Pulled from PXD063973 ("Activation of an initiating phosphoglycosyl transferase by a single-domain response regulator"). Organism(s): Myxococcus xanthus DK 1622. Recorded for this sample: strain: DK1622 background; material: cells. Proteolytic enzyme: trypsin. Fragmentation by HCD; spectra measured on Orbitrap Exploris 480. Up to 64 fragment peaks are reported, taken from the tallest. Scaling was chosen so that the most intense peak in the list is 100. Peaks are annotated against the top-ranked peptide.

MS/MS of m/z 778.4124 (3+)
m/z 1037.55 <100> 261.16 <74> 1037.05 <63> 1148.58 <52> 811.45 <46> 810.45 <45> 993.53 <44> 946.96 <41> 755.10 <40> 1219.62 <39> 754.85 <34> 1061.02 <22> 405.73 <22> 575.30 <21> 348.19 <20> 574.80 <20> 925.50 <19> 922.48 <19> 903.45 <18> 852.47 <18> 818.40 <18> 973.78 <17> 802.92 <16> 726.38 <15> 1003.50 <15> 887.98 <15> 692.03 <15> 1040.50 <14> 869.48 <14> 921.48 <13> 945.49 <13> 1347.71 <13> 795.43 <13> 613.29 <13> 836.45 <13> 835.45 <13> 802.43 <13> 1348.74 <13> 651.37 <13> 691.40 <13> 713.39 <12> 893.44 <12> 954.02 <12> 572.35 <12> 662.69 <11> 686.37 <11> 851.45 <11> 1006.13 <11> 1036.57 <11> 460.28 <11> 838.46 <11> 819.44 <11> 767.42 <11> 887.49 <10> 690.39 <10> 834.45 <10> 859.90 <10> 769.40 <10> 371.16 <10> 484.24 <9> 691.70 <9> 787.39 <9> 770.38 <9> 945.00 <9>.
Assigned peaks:
460.28: y4
851.45: y7
1148.58: y10
574.80: y10²⁺
1219.62: y11
1347.71: y12
795.43: y14²⁺
887.49: y16²⁺
945.00: y17²⁺
993.53: y18²⁺
662.69: y18³⁺
1037.05: y19²⁺
691.70: y19³⁺
261.16: b2
348.19: b3
726.38: b7-H2O
371.16: int(SPDA)
692.03: y19³⁺ iso1
887.98: y16²⁺ iso1
1037.55: y19²⁺ iso1
Leading candidate: FLSPDAIELKAPAEYEVALEK (0.99)
Chemical formula: C108H169N23O34 | Calculated monoisotopic mass: 2332.2202 Da | Mass error: -2.1 ppm | Protein: Glycine--tRNA ligase beta subunit (glyS, Q1D7R9) | Residues: 190-210 | Neutral mass: 2332.215 Da